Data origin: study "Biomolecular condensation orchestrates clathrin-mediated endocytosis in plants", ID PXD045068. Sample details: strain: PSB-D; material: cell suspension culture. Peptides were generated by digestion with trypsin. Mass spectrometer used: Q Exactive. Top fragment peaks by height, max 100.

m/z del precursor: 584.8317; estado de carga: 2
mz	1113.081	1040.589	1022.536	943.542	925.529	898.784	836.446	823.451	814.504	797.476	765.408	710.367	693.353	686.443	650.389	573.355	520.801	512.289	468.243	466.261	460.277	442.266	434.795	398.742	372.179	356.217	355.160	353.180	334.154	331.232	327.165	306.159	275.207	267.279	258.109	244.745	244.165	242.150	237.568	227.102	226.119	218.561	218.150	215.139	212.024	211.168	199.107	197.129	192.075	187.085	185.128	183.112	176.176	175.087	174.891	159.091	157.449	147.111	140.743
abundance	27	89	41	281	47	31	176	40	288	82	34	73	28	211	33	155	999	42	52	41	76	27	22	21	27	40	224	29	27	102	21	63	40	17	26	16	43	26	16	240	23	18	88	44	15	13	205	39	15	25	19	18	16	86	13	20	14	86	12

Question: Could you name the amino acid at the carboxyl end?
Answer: Lysine, symbol K.

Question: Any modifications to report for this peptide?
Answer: None.

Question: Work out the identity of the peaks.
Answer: 147.111 -> y1 | 218.150 -> y2 | 331.232 -> y3 | 460.277 -> y4 | 573.355 -> y5 | 686.443 -> y6 | 814.504 -> y7 | 943.542 -> y8 | 1040.589 -> y9 | 520.801 -> y9^2+ | 226.119 -> b3 | 355.160 -> b4 | 1022.536 -> b10 | 442.266 -> y4-H2O | 797.476 -> y7-NH3 | 398.742 -> y7-H2O^2+ | 925.529 -> y8-H2O | 512.289 -> y9-NH3^2+ | 327.165 -> a4 | 185.128 -> int(LA) | 199.107 -> int(PE-CO) | 227.102 -> int(PE) | 242.150 -> int(QI) | 258.109 -> int(EQ) | 356.217 -> int(ILE) | 468.243 -> int(PEQI) | 710.367 -> int(PEQILE)

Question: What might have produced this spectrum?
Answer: GAPEQILELAK [99%]

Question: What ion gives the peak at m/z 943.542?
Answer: m/z 943.542 is identified as y8, representing the last 8 residues (EQILELAK), charge 1+.